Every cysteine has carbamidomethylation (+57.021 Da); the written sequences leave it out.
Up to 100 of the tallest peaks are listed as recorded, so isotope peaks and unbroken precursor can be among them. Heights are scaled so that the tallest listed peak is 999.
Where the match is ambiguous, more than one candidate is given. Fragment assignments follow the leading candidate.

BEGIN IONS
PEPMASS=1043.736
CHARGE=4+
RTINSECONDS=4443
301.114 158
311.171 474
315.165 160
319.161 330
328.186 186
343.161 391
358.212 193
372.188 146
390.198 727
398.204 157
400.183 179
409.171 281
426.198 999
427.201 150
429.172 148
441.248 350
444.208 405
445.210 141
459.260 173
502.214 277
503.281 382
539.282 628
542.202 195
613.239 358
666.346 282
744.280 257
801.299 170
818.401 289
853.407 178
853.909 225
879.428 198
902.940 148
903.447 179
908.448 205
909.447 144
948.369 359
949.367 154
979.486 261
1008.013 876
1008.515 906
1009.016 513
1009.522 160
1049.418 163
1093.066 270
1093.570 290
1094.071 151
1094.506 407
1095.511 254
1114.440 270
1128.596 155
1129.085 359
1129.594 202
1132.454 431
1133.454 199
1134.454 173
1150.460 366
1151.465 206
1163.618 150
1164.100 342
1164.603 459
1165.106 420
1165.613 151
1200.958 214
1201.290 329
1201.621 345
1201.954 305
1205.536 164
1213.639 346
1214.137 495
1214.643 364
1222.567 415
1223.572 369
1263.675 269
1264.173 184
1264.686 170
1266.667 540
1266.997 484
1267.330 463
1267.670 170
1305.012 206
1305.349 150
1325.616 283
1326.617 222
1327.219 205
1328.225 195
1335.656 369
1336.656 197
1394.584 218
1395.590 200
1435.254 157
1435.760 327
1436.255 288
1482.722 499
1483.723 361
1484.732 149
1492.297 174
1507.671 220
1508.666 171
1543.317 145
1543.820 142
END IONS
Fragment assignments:
- y3, 319.161
- y4, 390.198
- y5, 503.281
- y6, 666.346
- y8, 908.448
- y9, 979.486
- y10, 1094.506
- y11, 1222.567
- y12, 1335.656
- y13, 1482.722
- b5, 542.202
- b6, 613.239
- b7, 744.280
- b8, 801.299
- b9, 948.369
- b10, 1049.418
- b11, 1150.460
- b13, 1394.584
- b14, 1507.671
- y4-18, 372.188
- y11-17, 1205.536
- b11-18, 1132.454
- int. ADN, 301.114
- int. PFL, 358.212
- int. VADN, 400.183
- int. QDAN, 429.172
- int. TPFL, 459.260
- y8 M+1, 909.447
- b9 M+1, 949.367
- y10 M+1, 1095.511
- b11-18 M+1, 1133.454
- b11-18 M+2, 1134.454
- b11 M+1, 1151.465
- y11 M+1, 1223.572
- y12 M+1, 1336.656
- b13 M+1, 1395.590
- y13 M+1, 1483.723
- y13 M+2, 1484.732
- b14 M+1, 1508.666
Candidate: DSMAHAMGFTTPFLTFTGDYVADNVFIQDANQYIADGK
Confidence: near certain, 99%
Mods: none
Intensity explained: 36%
Protein: ABC transporter, solute-binding protein (RIL182_01586, C7G847)
Protein's organism: Roseburia intestinalis
Measured neutral mass: 4170.915 Da
Order not fixed by the main ion series: D1-H5, P12-F13, T15-V25, N31-Q32, D36-K38

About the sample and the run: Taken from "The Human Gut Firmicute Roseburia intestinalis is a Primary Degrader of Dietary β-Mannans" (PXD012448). Taxon: Roseburia intestinalis L1-82. The sample: strain: L1-82; genome: PRJNA30005; medium: YCFA with 0.5% glucose; time: mid-exponential phase. Digestion enzyme: trypsin. How were the spectra acquired? On Q Exactive, using HCD.